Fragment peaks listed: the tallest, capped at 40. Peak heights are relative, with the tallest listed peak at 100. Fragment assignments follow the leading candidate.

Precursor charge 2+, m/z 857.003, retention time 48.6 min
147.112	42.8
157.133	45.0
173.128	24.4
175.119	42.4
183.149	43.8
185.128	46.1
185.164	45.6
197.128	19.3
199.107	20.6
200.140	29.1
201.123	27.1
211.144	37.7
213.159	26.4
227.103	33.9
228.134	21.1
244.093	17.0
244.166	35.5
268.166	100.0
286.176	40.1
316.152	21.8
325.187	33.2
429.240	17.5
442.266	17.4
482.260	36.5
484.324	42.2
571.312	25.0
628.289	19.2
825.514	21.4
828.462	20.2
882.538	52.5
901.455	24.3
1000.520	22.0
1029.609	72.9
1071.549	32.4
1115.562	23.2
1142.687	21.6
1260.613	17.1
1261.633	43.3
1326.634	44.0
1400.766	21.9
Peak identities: y1 147.112, y7 825.514, y8 882.538, y9 1029.609, y10 1142.687, y12 1400.766, b2 185.128, b4 442.266, b5 571.312, a2 157.133, internal PVQ 325.187
Best match: IAKEEIFGPVQQILK (very high)
Modified residues: none
Molecular formula: C80H133N19O22
Theoretical neutral mass: 1711.9873 Da
Backbone bonds with an ion: 8 of 14
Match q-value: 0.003
Observed mass: 1711.991 Da
Residues whose order the peaks leave open: I1-A2, P9-L14

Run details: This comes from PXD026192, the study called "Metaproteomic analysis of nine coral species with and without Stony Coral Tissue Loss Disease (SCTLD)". Sample details: organism: Dichocoenia stokesii; material: coral nubbin (tissue with skeleton). The protease here was trypsin. Analysis was carried out on Orbitrap Fusion Lumos.